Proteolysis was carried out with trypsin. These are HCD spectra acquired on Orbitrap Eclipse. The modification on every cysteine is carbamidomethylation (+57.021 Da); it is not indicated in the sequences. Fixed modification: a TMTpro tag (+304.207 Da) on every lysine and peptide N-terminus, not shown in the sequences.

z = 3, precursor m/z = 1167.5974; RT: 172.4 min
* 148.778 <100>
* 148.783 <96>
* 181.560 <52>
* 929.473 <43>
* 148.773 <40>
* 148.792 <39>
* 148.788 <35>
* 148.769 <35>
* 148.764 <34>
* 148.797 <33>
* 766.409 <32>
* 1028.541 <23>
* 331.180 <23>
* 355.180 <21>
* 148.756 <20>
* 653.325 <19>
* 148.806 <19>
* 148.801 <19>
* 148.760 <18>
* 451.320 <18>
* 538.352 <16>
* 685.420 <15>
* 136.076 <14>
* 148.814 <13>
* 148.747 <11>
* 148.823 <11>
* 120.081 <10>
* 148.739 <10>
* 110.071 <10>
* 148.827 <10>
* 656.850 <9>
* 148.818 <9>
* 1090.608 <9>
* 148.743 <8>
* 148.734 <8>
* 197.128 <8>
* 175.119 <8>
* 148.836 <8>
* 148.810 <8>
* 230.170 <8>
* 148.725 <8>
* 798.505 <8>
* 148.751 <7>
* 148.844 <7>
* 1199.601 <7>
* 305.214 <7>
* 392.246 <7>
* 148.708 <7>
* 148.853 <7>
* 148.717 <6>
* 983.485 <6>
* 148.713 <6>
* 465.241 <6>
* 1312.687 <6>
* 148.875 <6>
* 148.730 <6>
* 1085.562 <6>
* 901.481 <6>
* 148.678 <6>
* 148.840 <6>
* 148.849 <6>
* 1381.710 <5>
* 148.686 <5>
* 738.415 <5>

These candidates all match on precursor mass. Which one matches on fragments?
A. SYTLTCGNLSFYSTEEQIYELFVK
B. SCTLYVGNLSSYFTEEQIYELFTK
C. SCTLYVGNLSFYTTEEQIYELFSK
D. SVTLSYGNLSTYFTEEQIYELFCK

Which one? C, SCTLYVGNLSFYTTEEQIYELFSK. Matching the b and y ions to the spectrum gives 2 for A, 9 for B, 13 for C and 2 for D.

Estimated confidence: secure
Identified fragments: 929.473 b5, 766.409 b4, 1028.541 b6, 653.325 b3, 451.320 y1, 538.352 y2, 685.420 y3, 136.076 imm. Y, 120.081 imm. F, 1090.608 y6, 798.505 y4, 1199.601 b8, 305.214 whole tag, 392.246 b1, 1312.687 b9, 1085.562 b7, 901.481 a5, 1381.710 b10-H2O, 738.415 a4